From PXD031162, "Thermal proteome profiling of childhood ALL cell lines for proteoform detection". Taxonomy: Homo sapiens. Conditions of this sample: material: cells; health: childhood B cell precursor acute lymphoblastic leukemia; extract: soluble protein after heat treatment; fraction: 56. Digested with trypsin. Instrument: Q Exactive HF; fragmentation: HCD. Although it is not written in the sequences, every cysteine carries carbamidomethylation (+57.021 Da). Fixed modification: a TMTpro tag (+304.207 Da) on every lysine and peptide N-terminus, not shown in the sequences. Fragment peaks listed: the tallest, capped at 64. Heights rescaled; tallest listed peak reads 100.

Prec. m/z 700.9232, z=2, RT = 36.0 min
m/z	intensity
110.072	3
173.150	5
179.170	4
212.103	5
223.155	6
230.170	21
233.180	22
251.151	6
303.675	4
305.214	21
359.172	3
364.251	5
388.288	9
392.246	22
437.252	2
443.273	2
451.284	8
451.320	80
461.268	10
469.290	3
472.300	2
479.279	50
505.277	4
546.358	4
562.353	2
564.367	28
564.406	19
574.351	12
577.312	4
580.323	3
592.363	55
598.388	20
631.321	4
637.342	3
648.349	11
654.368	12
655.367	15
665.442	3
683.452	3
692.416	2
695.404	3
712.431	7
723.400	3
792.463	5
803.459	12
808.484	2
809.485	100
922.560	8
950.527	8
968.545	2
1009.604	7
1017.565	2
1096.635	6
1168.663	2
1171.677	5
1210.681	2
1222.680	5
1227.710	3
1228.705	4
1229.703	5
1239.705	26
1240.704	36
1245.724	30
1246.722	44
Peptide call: SSLPNFK (0.99)
PTMs: only the fixed ones
Precursor error: -0.1 ppm
Bond coverage: 6 of 6
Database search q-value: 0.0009
From protein: Sorting nexin-6 (SNX6, Q9UNH7)
Fragment annotation: y4+ 809.485 | y1+ 451.320 | b3+ 592.363 | b2+ 479.279 | a3+ 564.367 | b1+ 392.246 | intact tag 305.214 | y2+ 598.388 | b5+ 803.459 | b3-H2O+ 574.351 | b2-H2O+ 461.268 | b6+ 950.527 | y5+ 922.560 | a2+ 451.284 | y3+ 712.431 | y6+ 1009.604 | internal-PN 212.103 | y4-NH3+ 792.463 | a1+ 364.251 | internal-PNF 359.172 | y3-NH3+ 695.404 | parent-NH3++ 692.416